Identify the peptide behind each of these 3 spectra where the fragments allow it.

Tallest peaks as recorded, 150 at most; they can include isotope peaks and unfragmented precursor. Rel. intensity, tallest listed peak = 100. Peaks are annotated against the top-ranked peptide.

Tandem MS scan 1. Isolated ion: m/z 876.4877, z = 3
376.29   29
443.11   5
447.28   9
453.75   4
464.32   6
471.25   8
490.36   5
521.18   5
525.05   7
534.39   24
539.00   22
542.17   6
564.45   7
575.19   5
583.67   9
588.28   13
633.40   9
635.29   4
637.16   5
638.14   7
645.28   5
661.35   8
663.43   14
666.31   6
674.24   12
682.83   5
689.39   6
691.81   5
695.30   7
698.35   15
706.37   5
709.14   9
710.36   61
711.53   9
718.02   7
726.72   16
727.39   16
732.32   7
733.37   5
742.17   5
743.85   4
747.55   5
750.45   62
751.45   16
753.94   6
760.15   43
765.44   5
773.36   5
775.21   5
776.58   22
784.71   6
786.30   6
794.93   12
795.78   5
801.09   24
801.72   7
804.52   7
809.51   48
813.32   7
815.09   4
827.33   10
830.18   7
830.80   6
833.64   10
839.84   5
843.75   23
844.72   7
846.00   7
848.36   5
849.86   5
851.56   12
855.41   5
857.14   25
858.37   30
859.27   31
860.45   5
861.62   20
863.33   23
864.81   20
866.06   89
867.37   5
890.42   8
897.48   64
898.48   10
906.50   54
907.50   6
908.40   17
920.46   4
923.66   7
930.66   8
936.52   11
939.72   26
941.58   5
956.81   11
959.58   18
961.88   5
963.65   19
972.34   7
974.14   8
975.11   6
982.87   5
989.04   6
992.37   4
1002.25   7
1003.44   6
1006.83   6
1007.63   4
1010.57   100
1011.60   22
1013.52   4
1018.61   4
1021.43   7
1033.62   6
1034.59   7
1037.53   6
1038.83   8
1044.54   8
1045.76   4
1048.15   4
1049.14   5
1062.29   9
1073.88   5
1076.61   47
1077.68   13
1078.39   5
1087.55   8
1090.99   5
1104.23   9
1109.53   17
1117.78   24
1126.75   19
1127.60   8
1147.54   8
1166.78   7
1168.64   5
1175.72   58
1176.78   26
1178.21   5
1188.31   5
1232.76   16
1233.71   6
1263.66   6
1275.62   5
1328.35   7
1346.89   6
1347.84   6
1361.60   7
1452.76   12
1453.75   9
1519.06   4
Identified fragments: 376.29 [y1]; 447.28 [y2]; 534.39 [y3]; 663.43 [y4]; 750.45 [y5]; 897.48 [y6]; 1010.57 [y7]; 1109.53 [y8]; 698.35 [y11 2+]; 1452.76 [y12]; 776.58 [y13 2+]; 861.62 [y15 2+]; 959.58 [y17 2+]; 490.36 [b2]; 710.36 [b4]; 906.50 [b6]; 963.65 [b7]; 1076.61 [b8]; 539.00 [b8 2+]; 1175.72 [b9]; 1232.76 [b10]; 760.15 [b13 2+]; 809.51 [b14 2+]; 866.06 [b15 2+]; 939.72 [b16 2+]; 1126.75 [b20 2+]; 857.14 [b15-H2O 2+]; 1117.78 [b20-H2O 2+]; 711.53 [b4 iso1]; 751.45 [y5 iso1]; 898.48 [y6 iso1]; 907.50 [b6 iso1]; 1011.60 [y7 iso1]; 1077.68 [b8 iso1]; 1176.78 [b9 iso1]; 1233.71 [b10 iso1]; 1453.75 [y12 iso1]
First choice: [+229.1629]-IFGYPVGIVGNN[+0.9840]GVLFSESAK[+229.1629], 60% / [+229.1629]-IFGYPVGIVGN[+0.9840]NGVLFSESAK[+229.1629], 35%

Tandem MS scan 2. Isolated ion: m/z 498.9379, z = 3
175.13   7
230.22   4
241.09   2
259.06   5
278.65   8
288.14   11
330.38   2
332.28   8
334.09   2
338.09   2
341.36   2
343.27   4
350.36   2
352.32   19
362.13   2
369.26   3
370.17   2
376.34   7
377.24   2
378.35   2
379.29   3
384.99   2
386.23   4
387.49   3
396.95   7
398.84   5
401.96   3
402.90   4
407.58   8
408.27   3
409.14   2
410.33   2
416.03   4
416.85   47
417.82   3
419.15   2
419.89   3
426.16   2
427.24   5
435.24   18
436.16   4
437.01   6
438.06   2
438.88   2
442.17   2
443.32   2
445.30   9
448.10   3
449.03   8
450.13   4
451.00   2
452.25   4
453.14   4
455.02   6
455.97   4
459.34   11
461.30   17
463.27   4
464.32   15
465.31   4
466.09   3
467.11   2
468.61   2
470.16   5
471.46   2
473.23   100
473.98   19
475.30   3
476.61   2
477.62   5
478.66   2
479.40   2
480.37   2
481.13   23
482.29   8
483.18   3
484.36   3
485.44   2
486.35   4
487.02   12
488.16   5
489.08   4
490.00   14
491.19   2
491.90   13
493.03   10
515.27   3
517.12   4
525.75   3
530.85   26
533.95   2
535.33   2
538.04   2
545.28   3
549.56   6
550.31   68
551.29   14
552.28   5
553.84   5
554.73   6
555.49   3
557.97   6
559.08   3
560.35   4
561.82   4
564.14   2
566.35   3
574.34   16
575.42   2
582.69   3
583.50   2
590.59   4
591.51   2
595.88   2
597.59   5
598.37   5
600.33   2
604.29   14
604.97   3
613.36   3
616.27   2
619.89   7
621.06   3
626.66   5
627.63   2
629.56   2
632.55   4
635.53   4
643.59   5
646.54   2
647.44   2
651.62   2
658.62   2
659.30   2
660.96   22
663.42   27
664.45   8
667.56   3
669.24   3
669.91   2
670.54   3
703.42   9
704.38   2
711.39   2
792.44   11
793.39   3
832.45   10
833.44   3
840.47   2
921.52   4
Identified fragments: 175.13 [y1]; 288.14 [y2]; 435.24 [y3]; 550.31 [y4]; 663.42 [y5]; 792.44 [y6]; 921.52 [y7]; 461.30 [y7 2+]; 445.30 [b2]; 574.34 [b3]; 703.42 [b4]; 352.32 [b4 2+]; 832.45 [b5]; 416.85 [b5 2+]; 473.23 [b6 2+]; 530.85 [b7 2+]; 604.29 [b8 2+]; 660.96 [b9 2+]; 464.32 [b6-H2O 2+]; 436.16 [y3 iso1]; 551.29 [y4 iso1]; 575.42 [b3 iso1]; 664.45 [y5 iso1]; 704.38 [b4 iso1]; 793.39 [y6 iso1]; 833.44 [b5 iso1]
First choice: K[+229.1629]SEEEIDFLR, 95%
Mods: a TMT 6/10/11-plex tag on K1
Error: -0.7 ppm
Backbone bonds with an ion: 8 of 9

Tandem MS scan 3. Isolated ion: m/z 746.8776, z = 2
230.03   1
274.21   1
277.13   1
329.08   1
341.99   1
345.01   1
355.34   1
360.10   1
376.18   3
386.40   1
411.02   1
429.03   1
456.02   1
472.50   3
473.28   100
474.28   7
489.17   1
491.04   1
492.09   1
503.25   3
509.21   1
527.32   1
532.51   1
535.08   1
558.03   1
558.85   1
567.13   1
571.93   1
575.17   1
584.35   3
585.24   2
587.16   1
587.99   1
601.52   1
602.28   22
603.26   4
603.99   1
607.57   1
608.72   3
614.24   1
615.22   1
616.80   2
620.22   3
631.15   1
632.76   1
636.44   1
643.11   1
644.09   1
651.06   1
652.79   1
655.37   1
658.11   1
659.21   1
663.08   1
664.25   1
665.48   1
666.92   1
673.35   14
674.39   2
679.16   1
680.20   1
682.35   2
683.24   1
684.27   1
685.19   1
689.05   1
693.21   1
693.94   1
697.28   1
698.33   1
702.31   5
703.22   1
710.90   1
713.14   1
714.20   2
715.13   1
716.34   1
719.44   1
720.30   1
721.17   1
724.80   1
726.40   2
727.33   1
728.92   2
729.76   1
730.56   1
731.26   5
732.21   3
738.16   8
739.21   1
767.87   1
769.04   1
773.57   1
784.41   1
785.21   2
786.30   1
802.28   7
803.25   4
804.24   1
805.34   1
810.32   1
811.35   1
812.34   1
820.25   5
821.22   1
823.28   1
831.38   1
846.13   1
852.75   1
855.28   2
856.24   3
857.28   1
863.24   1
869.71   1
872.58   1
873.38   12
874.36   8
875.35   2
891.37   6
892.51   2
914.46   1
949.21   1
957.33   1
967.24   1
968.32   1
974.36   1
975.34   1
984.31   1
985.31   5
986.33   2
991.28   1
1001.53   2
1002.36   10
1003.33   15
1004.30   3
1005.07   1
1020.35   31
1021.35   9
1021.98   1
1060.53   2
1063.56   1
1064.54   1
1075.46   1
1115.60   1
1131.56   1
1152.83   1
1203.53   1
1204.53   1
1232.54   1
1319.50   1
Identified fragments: 376.18 [y1]; 473.28 [y2]; 602.28 [y3]; 673.35 [y4]; 873.38 [y6]; 608.72 [y9 2+]; 620.22 [b5]; 820.25 [b7]; 891.37 [b8]; 1020.35 [b9]; 584.35 [y3-H2O]; 855.28 [y6-H2O]; 731.26 [b6-H2O]; 802.28 [b7-H2O]; 1002.36 [b9-H2O]; 1003.33 [b9-NH3]; 474.28 [y2 iso1]; 585.24 [y3-H2O iso1]; 674.39 [y4 iso1]; 821.22 [b7 iso1]; 874.36 [y6 iso1]; 892.51 [b8 iso1]; 1004.30 [b9-NH3 iso1]; 1021.35 [b9 iso1]
First choice: EFTNQEAAEPK[+229.1629], 99%
Mods: a TMT 6/10/11-plex tag on K11
Error: -0.1 ppm
Backbone bonds with an ion: 6 of 10

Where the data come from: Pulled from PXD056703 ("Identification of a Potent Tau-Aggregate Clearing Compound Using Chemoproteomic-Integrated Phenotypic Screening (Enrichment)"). Taxonomy: Homo sapiens. Chemoproteomic target identification for a tau-aggregate clearing compound: SH-SY5Y cells were treated with photoaffinity/alkyne probe compounds with or without excess competitor compound, and probe-labelled proteins were enriched and quantified by TMT multiplexing. The study aims to find the protein targets (e.g. ER thioredoxin-domain proteins) that mediate tau aggregate clearance. The sample: strain: SH-SY5Y; material: cell lysate; extract: streptavidin enrichment of probe-labelled proteins. Proteolysis was carried out with trypsin. Spectra from Orbitrap Fusion Lumos, fragmentation method CID. Expect fragment mass errors of up to 0.5 m/z.